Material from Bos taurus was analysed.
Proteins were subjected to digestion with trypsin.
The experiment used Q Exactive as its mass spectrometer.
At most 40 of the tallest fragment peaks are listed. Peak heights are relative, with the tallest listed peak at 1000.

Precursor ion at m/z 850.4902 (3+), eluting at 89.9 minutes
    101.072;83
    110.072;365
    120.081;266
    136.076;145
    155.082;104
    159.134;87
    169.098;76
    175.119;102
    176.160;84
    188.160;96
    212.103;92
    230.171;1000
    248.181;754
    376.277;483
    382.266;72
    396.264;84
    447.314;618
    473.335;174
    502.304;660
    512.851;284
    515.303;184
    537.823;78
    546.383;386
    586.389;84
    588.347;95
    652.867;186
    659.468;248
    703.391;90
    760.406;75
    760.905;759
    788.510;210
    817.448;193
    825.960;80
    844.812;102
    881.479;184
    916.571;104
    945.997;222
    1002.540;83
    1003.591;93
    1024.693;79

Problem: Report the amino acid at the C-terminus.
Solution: Lysine (K).

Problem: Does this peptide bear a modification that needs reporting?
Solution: Yes, report a TMT 6/10/11-plex tag on the N-terminus, a TMT 6/10/11-plex tag on K2 and a TMT 6/10/11-plex tag on K17.

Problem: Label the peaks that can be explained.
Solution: 376.277 (y(1) +K[+229.1629]); 447.314 (y(2) +A); 546.383 (y(3) +V); 659.468 (y(4) +L); 788.510 (y(5) +E); 916.571 (y(6) +Q); 396.264 (b(3)²⁺ +[+229.1629]-GK[+229.1629]F); 1003.591 (b(5) +PD); 502.304 (b(5)²⁺); 537.823 (b(6)²⁺ +A); 588.347 (b(7)²⁺ +T); 652.867 (b(8)²⁺ +E); 703.391 (b(9)²⁺ +T); 760.905 (b(10)²⁺ +D); 817.448 (b(11)²⁺ +L); 881.479 (b(12)²⁺ +Q); 945.997 (b(13)²⁺ +E); 1002.540 (b(14)²⁺ +L); 844.812 (parent-NH3³⁺); 101.072 (Q immonium); 120.081 (F immonium); 230.171 (intact tag)

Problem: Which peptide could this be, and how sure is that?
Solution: [+229.1629]-GK[+229.1629]FPDATETDLQELVAK[+229.1629]
Probability correct: 99%

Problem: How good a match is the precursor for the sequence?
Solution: From the calculated m/z, 850.4858, an error of +5.1 ppm follows.

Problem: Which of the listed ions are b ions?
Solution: b3, b5, b6, b7, b8, b9, b10, b11, b12, b13 and b14.

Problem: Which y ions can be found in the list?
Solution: y1, y2, y3, y4, y5 and y6.

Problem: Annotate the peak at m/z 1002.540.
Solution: Peak at m/z 1002.540, assigned b(14)²⁺: the first 14 residues (GKFPDATETDLQEL), charge 2+.